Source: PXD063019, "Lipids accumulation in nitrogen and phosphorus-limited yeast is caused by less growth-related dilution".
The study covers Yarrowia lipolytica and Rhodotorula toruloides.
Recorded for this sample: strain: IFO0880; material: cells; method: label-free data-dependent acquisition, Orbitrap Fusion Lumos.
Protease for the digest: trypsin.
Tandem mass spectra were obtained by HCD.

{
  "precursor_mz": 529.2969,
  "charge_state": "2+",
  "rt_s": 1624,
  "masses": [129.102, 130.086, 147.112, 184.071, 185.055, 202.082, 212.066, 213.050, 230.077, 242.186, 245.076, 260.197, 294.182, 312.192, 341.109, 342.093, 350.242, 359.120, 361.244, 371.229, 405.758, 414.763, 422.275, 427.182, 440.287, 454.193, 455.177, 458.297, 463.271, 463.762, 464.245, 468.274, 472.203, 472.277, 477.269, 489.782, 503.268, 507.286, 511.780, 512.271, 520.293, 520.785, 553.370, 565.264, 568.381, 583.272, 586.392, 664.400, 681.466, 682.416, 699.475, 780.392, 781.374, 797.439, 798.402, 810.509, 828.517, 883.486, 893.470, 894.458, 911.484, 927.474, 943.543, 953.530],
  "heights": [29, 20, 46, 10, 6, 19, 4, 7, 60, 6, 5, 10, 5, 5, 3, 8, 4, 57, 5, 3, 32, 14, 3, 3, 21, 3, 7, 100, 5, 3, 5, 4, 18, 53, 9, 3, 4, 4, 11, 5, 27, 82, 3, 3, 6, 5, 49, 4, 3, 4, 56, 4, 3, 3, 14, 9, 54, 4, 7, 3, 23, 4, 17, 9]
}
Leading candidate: NDELKPTIK
Confidence: 99%
Modified residues: none | Monoisotopic mass: 1056.5815 Da | Matched intensity: 91% | Bond coverage: 8 of 8 | Observed mass: 1056.579 Da | Residues the ladder does not order: none
Matched peaks: 147.11: y(1), 260.20: y(2), 361.24: y(3), 458.30: y(4), 586.39: y(5), 699.48: y(6), 350.24: y(6) 2+, 828.52: y(7), 414.76: y(7) 2+, 943.54: y(8), 472.28: y(8) 2+, 230.08: b(2), 359.12: b(3), 472.20: b(4), 798.40: b(7), 911.48: b(8), 129.10: y(1)-H2O, 130.09: y(1)-NH3, 242.19: y(2)-H2O, 440.29: y(4)-H2O, 568.38: y(5)-H2O, 681.47: y(6)-H2O, 810.51: y(7)-H2O, 405.76: y(7)-H2O 2+, 463.27: y(8)-H2O 2+, 463.76: y(8)-NH3 2+, 212.07: b(2)-H2O, 213.05: b(2)-NH3, 341.11: b(3)-H2O, 342.09: b(3)-NH3, 454.19: b(4)-H2O, 455.18: b(4)-NH3, 583.27: b(5)-NH3, 780.39: b(7)-H2O, 781.37: b(7)-NH3, 893.47: b(8)-H2O, 894.46: b(8)-NH3, 202.08: a(2), 883.49: a(8), 520.29: prec-H2O 2+, 520.79: prec-NH3 2+, 245.08: int. DE, 294.18: int. PTI-H2O, 312.19: int. PTI, 371.23: int. ELK